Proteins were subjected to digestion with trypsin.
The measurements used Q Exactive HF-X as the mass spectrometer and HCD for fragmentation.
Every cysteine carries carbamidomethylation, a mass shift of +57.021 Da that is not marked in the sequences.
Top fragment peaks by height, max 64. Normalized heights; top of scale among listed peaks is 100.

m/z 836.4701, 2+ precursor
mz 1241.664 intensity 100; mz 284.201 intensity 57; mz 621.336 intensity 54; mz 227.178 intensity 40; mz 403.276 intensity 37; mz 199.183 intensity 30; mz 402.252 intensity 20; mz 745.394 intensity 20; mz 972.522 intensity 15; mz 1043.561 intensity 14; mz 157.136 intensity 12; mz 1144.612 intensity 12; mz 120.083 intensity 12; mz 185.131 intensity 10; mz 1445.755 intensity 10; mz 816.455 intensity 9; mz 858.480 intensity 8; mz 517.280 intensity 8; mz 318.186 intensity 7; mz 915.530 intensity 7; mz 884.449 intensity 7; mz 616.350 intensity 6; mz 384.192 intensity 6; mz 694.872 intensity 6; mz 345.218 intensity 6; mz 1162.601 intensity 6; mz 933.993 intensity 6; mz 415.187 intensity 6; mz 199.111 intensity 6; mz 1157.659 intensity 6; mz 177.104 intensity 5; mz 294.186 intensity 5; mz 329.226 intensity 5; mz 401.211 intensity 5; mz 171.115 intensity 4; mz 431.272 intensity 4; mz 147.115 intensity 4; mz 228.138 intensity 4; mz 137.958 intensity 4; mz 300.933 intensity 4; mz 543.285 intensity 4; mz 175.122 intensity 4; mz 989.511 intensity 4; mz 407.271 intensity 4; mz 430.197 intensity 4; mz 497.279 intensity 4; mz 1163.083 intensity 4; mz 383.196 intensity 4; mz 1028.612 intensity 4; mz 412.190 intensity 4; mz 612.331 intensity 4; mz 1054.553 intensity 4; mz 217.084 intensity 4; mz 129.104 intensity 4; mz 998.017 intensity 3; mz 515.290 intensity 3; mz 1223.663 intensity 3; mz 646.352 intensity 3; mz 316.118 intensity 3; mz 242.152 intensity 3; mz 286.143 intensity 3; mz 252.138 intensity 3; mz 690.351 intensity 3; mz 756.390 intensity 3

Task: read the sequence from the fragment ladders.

The precursor, m/z 836.4701 with charge state 2+, has neutral mass 1670.926 Da.

Stepping through the y ions from the C-terminus, beginning from water plus a proton (19.018):
y1 175.122: +156.104 = R
y? 402.252: +227.130 = possibly A + R, or L/I + N, or Q + V
y? 517.280: +115.028 = D
y? 616.350: +99.070 = V
y? 745.394: +129.044 = E
y? 858.480: +113.086 = L/I
y? 972.522: +114.042 = N
y? 1043.561: +71.039 = A
y? 1144.612: +101.051 = T
y? 1241.664: +97.052 = P
y? 1445.755: +204.091 = possibly F + G
End of the y ladder to MH+: 226.18 = maybe L/I + L/I

Stepping through the b ions from the N-terminus, beginning from a proton (1.007):
b2 227.178: +226.171 = maybe L/I + L/I
b3 284.201: +57.023 = G
b4 431.272: +147.071 = F

Together the steps give <gap 226.171>GFPTANLEVD<gap 227.130>R, with each open stretch written as its mass. I and L are not distinguished.

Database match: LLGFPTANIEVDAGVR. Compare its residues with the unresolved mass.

226.171: LL, 226.168 by calculation
227.130: AGV, 227.127 by calculation
Total: 1670.899 Da calculated, 1670.926 Da from the precursor.

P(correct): 99%
Assigned peaks: 175.122: y1, 402.252: y4, 517.280: y5, 616.350: y6, 745.394: y7, 858.480: y8, 972.522: y9, 1043.561: y10, 1144.612: y11, 1241.664: y12, 621.336: y12²⁺, 694.872: y13²⁺, 1445.755: y14, 227.178: b2, 284.201: b3, 431.272: b4, 1223.663: y12-H2O, 612.331: y12-H2O²⁺, 199.183: a2, 403.276: a4, 171.115: int LG, 199.111: int PT, 228.138: int NI, 286.143: int VDA, 318.186: int LGF, 384.192: int PTAN, 415.187: int EVDA, 497.279: int PTANI, 120.083: imm. F